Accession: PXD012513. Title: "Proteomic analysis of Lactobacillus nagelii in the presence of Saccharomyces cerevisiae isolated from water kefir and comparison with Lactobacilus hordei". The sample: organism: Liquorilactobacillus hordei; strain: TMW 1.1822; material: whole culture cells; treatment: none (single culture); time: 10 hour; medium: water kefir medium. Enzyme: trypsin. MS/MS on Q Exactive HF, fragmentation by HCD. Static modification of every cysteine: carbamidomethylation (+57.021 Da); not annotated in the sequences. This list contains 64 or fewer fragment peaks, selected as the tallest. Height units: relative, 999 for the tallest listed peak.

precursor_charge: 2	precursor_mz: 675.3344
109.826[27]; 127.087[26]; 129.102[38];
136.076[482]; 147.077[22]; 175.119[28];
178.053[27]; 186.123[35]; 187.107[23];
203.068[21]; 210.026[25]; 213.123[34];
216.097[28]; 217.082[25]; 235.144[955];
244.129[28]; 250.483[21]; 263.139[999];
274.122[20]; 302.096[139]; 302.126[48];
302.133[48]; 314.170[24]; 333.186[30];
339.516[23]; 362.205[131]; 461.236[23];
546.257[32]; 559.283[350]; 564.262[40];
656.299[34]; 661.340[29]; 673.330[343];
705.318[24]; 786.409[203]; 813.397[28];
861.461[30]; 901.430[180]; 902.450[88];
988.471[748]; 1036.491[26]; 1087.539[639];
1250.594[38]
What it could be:
* VYVSDINPEASR, 90%
Modifications: none
Elemental formula: C58H92N16O21
Monoisotopic mass: 1348.6623 Da
Precursor error: -6.0 ppm
Bonds covered: 9 of 11
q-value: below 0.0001
Residues whose order the peaks leave open: P8-E9, A10-S11
Fragment annotation:
  175.119 y1
  333.186 y3
  559.283 y5
  673.330 y6
  786.409 y7
  901.430 y8
  988.471 y9
  1087.539 y10
  1250.594 y11
  263.139 b2
  362.205 b3
  564.262 b5
  656.299 y6-NH3
  546.257 b5-H2O
  235.144 a2
  187.107 internal-VS
  203.068 internal-SD
  302.133 internal-VSD
  136.076 Imm-Y